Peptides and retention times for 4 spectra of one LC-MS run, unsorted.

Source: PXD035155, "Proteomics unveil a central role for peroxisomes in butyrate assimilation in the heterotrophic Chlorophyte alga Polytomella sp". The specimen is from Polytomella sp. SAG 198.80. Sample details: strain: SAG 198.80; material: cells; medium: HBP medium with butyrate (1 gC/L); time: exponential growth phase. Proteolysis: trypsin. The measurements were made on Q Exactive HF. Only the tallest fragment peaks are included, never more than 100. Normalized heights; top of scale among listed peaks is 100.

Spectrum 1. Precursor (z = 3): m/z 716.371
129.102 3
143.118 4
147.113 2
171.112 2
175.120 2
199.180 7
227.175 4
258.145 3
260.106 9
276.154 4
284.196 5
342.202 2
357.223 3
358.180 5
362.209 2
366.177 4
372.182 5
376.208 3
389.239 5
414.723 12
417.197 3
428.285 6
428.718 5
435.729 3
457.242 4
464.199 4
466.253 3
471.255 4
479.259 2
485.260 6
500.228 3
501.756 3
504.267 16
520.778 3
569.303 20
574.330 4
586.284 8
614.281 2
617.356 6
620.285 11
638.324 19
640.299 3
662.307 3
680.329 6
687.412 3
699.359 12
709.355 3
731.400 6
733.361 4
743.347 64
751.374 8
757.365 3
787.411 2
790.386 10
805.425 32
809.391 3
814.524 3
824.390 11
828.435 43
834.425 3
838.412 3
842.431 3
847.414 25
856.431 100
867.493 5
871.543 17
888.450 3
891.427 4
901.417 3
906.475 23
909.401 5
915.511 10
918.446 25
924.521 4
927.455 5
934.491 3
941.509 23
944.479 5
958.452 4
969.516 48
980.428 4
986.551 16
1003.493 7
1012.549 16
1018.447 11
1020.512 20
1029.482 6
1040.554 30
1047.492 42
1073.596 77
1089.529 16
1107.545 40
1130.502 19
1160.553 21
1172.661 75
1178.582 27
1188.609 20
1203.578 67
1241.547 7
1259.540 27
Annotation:
129.102 → y(1)-H2O
147.113 → y(1)
199.180 → int IL-CO
227.175 → int IL
258.145 → y(2)-H2O
276.154 → y(2)
342.202 → int IDI
357.223 → b(3)
372.182 → b(6)++
389.239 → y(3)
417.197 → int STID
428.718 → b(7)++
485.260 → b(8)++
501.756 → y(9)-H2O++
504.267 → y(4)
520.778 → b(9)++
569.303 → b(5)
617.356 → y(5)
743.347 → b(6)
757.365 → b(14)-NH3++
787.411 → y(7)-H2O
805.425 → y(7)
828.435 → a(7)
838.412 → b(7)-H2O
847.414 → y(15)++
856.431 → b(7)
888.450 → y(8)-H2O
906.475 → y(8)
969.516 → b(8)
1003.493 → y(9)-NH3
1020.512 → y(9)
1040.554 → b(9)
1089.529 → y(10)-H2O
1107.545 → y(10)
1178.582 → y(11)
Top hit: VTRPDC(pam)ILASNTSTIDIEK
Certainty: 0.90
RT: 26.7 min

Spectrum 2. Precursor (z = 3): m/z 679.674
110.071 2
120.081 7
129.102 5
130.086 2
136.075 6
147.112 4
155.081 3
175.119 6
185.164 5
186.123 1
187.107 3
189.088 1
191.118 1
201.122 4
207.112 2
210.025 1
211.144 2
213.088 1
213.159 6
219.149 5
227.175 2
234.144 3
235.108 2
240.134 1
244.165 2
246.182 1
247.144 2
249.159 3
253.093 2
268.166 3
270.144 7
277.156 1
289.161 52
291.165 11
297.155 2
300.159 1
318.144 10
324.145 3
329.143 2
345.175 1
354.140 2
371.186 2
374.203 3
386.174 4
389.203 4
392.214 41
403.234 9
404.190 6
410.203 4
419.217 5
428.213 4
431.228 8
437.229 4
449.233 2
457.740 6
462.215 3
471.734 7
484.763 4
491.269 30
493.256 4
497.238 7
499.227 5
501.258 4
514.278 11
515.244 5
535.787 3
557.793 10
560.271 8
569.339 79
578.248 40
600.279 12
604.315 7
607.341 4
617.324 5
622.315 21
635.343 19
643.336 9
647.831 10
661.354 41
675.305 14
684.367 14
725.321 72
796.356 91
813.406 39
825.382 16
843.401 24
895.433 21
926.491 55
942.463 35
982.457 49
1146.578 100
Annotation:
110.071 → imm(H)
120.081 → imm(F)
175.119 → y(1)
219.149 → a(2)
247.144 → b(2)
289.161 → y(2)
345.175 → int TKD
354.140 → int DHT
386.174 → y(3)-H2O
404.190 → y(3)
471.734 → b(8)++
499.227 → b(4)
578.248 → y(5)
600.279 → b(5)
647.831 → b(12)-H2O++
725.321 → y(6)
796.356 → y(7)
825.382 → b(7)-H2O
843.401 → b(7)
895.433 → y(8)
942.463 → b(8)
982.457 → y(9)
Top hit: FVDHTKDVLSVAFSSN(deam)NR
Certainty: 0.95
RT: 28.8 min

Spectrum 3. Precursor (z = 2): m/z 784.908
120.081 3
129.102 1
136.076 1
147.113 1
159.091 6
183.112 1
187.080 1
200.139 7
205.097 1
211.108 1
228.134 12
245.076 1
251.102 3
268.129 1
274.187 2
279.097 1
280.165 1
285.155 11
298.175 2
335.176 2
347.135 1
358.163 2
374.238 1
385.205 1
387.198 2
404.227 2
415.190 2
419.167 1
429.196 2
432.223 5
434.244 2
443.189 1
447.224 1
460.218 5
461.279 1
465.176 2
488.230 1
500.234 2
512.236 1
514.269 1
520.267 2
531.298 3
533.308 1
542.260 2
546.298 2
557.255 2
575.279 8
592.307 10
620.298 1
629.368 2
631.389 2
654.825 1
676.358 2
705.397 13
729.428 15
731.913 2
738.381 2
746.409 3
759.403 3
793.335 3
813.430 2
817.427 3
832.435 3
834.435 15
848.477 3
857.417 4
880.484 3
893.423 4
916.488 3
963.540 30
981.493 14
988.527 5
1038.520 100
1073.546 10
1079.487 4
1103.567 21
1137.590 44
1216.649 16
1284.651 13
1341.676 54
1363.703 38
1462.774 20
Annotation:
120.081 → imm(F)
129.102 → y(1)-H2O
147.113 → y(1)
159.091 → imm(W)
200.139 → a(2)
205.097 → int GF
211.108 → b(2)-NH3
228.134 → b(2)
268.129 → b(3)-NH3
285.155 → b(3)
347.135 → int W(diox)Q
374.238 → y(3)
404.227 → a(4)
415.190 → b(4)-NH3
432.223 → b(4)
447.224 → int GFEL
460.218 → int LW(diox)Q
514.269 → b(5)-NH3
531.298 → b(5)
575.279 → y(4)-NH3
592.307 → y(4)
705.397 → y(5)
834.435 → y(6)
981.493 → y(7)
1038.520 → y(8)
1137.590 → y(9)
1284.651 → y(10)
1341.676 → y(11)
Top hit: NLGFVGFELW(diox)QVK
Certainty: 0.90
RT: 57.0 min

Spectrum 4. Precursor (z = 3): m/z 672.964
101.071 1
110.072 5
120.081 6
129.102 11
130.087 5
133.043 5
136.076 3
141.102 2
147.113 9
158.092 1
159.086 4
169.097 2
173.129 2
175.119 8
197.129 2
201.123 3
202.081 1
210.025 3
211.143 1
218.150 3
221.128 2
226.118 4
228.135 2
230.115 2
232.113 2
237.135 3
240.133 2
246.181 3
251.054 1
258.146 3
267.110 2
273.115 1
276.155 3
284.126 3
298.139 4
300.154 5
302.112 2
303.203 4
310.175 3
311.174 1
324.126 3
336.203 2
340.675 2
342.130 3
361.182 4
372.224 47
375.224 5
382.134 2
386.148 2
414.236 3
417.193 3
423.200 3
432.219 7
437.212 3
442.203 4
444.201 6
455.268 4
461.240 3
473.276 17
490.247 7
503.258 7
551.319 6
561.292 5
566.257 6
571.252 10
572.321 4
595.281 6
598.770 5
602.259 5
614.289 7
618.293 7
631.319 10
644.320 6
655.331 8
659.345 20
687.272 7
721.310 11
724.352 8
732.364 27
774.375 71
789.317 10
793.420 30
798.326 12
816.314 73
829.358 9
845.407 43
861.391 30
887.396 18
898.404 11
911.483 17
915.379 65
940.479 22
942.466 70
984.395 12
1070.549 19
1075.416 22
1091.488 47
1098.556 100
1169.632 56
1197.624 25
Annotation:
110.072 → imm(H)
120.081 → imm(F)
129.102 → y(1)-H2O
130.087 → y(1)-NH3
133.043 → imm(C(cam))
141.102 → int PA-CO
147.113 → y(1)
169.097 → int PA
201.123 → y(2)-NH3
218.150 → y(2)
221.128 → a(2)
226.118 → int PGA
228.135 → y(5)-H2O++
258.146 → y(3)-NH3
267.110 → int EH
284.126 → int PAN(deam)
302.112 → int N(deam)W
372.224 → y(4)
382.134 → int DEH
423.200 → int HGEV
455.268 → y(5)-H2O
473.276 → y(5)
571.252 → int PAN(deam)WT
659.345 → y(6)
687.272 → b(6)
774.375 → y(7)
816.314 → b(7)
845.407 → y(8)
915.379 → b(8)
942.466 → y(9)
1075.416 → b(9)
Top hit: FTDEHGEVC(cam)PAN(deam)WTPGAK
Certainty: 0.99
RT: 18.6 min